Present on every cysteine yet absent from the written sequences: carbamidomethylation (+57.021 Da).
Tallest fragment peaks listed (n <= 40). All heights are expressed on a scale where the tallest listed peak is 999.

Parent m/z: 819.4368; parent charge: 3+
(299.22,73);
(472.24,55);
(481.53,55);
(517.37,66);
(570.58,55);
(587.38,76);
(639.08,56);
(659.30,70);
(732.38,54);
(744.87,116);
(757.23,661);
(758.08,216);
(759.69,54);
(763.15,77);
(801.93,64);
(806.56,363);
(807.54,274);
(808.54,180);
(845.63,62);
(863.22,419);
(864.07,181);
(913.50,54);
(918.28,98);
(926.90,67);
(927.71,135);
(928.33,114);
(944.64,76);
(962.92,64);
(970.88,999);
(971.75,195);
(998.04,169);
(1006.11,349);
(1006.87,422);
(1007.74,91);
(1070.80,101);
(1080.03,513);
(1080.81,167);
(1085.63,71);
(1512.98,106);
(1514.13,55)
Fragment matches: {"759.69": "y6", "1512.98": "y13", "757.23": "y13++", "806.56": "y14++", "863.22": "y15++", "926.90": "y16++", "970.88": "y17++", "1006.11": "y18++", "1080.03": "y19++", "763.15": "y20+++", "299.22": "b3", "517.37": "b5", "732.38": "b7", "845.63": "b8", "944.64": "b9", "918.28": "y16-H2O++", "1070.80": "y19-H2O++", "587.38": "b6-NH3", "1514.13": "y13 M+1"}
First choice: LGQFASQLVPFLASTHDQLIDR (0.90)
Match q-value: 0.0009
Source protein: MyosinI binding protein, putative (ACA1_218370, L8GRB9)
Location: 726-747
Taxon: Acanthamoeba castellanii
Neutral mass: 2455.289 Da

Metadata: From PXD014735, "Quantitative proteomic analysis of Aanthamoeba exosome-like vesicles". Taxon: Acanthamoeba castellanii. Conditions of this sample: strain: ATCC 30010; material: extracellular vesicles from culture supernatant; medium: PYG medium (proteose peptone yeast extract glucose); extract: exosome-like vesicle protein, trypsin digest, desalted. enzyme=trypsin. Spectra were recorded on LTQ Orbitrap using CID fragmentation. Fragments were measured at unit resolution, so match them within 0.5 m/z.